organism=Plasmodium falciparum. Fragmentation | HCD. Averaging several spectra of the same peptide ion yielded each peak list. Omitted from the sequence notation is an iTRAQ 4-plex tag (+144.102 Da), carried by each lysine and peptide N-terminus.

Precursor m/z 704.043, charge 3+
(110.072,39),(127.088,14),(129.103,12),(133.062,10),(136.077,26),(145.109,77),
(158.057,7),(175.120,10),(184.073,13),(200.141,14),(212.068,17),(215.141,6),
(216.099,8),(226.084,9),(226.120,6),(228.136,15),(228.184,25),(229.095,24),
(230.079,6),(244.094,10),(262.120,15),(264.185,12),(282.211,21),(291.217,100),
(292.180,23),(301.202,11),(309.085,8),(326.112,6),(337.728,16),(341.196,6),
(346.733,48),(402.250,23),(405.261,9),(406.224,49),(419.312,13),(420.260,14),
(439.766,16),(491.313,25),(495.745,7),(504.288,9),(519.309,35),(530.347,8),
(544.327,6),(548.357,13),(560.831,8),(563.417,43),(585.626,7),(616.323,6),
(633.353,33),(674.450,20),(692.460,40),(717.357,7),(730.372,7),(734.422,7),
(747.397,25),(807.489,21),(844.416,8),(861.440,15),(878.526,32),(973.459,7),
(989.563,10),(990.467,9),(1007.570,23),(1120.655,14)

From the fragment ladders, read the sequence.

Precursor m/z 704.043 at 3+ works out to 2109.107 Da neutral mass.

The y-ion series, read from the C-terminus, with a start of 19.018 (water plus a proton):
y1 291.217: +272.199 = K(+144.10)
y2 563.417: +272.200 = K(+144.10)
y3 692.460: +129.043 = E
y4 807.489: +115.029 = D
y5 878.526: +71.037 = A
y6 1007.570: +129.044 = E
y7 1120.655: +113.085 = L/I
Gap from the last y ion to MH+: 989.46 = residues not identified by this step

b ladder, read from the N-terminal end, beginning with a proton (1.007):
b1 292.180: +291.173 = F with the terminal +144.10
b2 406.224: +114.044 = N
b3 519.309: +113.085 = L/I
b4 633.353: +114.044 = N
b5 747.397: +114.044 = N
b6 861.440: +114.043 = N

The complement of y 1120.655 lies 129.03 from b 861.440: E

Calculated mass 2109.107 Da; matched peptide FNLNNNELEADEKK. Note that the steps do not separate L from I.

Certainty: confident, 99%
Assignments: 145.109 (whole tag) | 200.141 (int(NL-CO)) | 216.099 (int(NE-CO)) | 226.084 (int(NE-H2O)) | 228.136 (int(NL)) | 229.095 (int(NN)) | 244.094 (int(NE)) | 264.185 (a1+) | 282.211 (y2++) | 291.217 (y1+) | 292.180 (b1+) | 337.728 (y3-H2O++) | 346.733 (y3++) | 402.250 (int(EK)) | 406.224 (b2+) | 439.766 (y5++) | 491.313 (a3+) | 504.288 (y6++) | 519.309 (b3+) | 560.831 (y7++) | 563.417 (y2+) | 616.323 (b4-NH3+) | 633.353 (b4+) | 674.450 (y3-H2O+) | 692.460 (y3+) | 730.372 (b5-NH3+) | 747.397 (b5+) | 807.489 (y4+) | 844.416 (b6-NH3+) | 861.440 (b6+) | 878.526 (y5+) | 973.459 (b7-NH3+) | 989.563 (y6-H2O+) | 1007.570 (y6+) | 1120.655 (y7+)